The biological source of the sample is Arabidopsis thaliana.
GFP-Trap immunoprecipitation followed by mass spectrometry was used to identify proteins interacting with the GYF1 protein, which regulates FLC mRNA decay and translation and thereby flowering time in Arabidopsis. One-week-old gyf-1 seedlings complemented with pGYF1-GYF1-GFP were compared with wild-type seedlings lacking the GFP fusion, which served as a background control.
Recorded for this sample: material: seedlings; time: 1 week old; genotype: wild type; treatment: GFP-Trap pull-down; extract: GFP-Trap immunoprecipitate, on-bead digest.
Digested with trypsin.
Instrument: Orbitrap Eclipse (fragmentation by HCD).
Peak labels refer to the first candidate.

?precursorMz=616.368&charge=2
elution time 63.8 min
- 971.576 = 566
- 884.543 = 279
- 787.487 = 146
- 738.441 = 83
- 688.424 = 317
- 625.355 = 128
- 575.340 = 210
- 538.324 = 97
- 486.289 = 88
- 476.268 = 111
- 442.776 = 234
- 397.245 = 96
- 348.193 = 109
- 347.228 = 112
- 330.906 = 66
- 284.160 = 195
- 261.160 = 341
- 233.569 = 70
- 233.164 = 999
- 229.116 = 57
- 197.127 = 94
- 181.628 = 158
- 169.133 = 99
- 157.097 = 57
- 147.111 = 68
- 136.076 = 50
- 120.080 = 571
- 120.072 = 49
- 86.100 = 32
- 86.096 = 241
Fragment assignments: immonium L/I at 86.096, immonium F at 120.080, y1 at 147.111, PV-CO internal at 169.133, PV internal at 197.127, VE internal at 229.116, a2 at 233.164, b2 at 261.160, SPV internal at 284.160, y3 at 347.228, b3 at 348.193, ISPV internal at 397.245, y8²⁺ at 442.776, y4 at 476.268, y9²⁺ at 486.289, PVIVE internal at 538.324, y5 at 575.340, y6 at 688.424, y7 at 787.487, y8 at 884.543, y9 at 971.576
Shortlist:
#1 FISPVIVELSK | secure
Explained intensity: 88%; Bonds covered: 8 of 10; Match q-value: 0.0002; Neutral mass: 1230.721 Da; Residues whose order the peaks leave open: F1-I2, L9-S10